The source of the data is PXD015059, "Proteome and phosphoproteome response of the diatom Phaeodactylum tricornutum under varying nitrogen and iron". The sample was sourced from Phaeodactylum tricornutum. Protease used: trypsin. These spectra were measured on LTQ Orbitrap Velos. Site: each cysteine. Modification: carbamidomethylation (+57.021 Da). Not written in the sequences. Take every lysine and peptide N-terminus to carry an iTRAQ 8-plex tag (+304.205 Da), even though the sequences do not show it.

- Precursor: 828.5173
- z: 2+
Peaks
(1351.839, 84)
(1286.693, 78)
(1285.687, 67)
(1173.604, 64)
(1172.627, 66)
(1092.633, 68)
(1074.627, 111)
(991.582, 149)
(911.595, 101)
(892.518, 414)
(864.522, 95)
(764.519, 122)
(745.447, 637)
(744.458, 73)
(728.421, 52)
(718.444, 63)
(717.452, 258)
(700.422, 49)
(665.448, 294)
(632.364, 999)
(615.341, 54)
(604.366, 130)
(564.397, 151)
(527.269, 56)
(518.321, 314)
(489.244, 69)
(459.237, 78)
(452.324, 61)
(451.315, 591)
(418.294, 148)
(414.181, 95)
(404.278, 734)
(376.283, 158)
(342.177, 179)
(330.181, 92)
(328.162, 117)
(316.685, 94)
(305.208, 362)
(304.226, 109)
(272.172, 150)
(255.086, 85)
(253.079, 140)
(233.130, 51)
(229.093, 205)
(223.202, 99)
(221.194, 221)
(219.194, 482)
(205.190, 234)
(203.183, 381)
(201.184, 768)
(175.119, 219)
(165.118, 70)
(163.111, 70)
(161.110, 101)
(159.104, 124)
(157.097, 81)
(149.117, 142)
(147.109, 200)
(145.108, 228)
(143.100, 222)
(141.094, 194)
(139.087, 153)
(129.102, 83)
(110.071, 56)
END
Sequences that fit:
1. VNNIFVTIK: 99%
Calculated monoisotopic mass: 1655.0232 Da; Mass error: -1.9 ppm; Cleavages seen: 8 of 8; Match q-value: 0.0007; From protein: H/ACA ribonucleoprotein complex subunit (PTTT1_LOCUS2394, A0A8J9X2L0); Position in protein: 48-56; Order not shown by the fragments: none
Fragment assignments: y1 at 451.315; y2 at 564.397; y3 at 665.448; y4 at 764.519; y5 at 911.595; b1 at 404.278; b2 at 518.321; b3 at 632.364; b4 at 745.447; b5 at 892.518; b6 at 991.582; b7 at 1092.633; b3-NH3 at 615.341; b4-NH3 at 728.421; b7-H2O at 1074.627; a1 at 376.283; a3 at 604.366; a4 at 717.452; a5 at 864.522; internal-NN at 229.093; internal-NNI at 342.177; internal-NNIF at 489.244